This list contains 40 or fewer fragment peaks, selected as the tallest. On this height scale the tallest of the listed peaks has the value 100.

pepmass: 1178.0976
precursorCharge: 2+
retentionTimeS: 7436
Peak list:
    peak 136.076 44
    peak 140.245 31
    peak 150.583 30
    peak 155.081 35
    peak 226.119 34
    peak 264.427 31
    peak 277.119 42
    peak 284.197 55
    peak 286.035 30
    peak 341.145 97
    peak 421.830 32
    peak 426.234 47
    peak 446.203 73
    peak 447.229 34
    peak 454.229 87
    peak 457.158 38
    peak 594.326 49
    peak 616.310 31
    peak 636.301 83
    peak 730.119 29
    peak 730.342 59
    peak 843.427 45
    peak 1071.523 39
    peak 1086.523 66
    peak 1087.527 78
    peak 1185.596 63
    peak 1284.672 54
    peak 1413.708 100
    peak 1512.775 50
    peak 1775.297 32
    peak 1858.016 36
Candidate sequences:
1. DPAGIFELVEVVGNGTYGQVYK: fairly high
Modified residues: none; Chemical formula: C108H163N25O34; Calculated mass: 2354.1794 Da; Bonds covered: 9 of 21; Measured neutral mass: 2354.181 Da; Stretches of unproven order: D1-G4, F6-E7, G13-Y17, G18-K22
Identified fragments: {"136.08": "imm(Y)", "226.12": "int(PAG)", "277.12": "int(FE)", "341.15": "b4", "426.23": "a5", "454.23": "b5", "594.33": "y5", "730.34": "b7", "843.43": "b8", "1071.52": "b10", "1086.52": "y10", "1087.53": "y10 13C", "1185.60": "y11", "1284.67": "y12", "1413.71": "y13", "1512.78": "y14"}

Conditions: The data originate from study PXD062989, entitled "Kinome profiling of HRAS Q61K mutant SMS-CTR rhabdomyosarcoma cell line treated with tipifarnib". The sample derives from Homo sapiens. Experimental condition: strain: SMS-CTR; material: rhabdomyosarcoma cell line; genotype: HRAS Q61K mutant; extract: multiplexed kinase inhibitor bead enrichment. The peptides come from proteins digested with trypsin. Peptides were fragmented with HCD and the spectra were recorded on Q Exactive HF.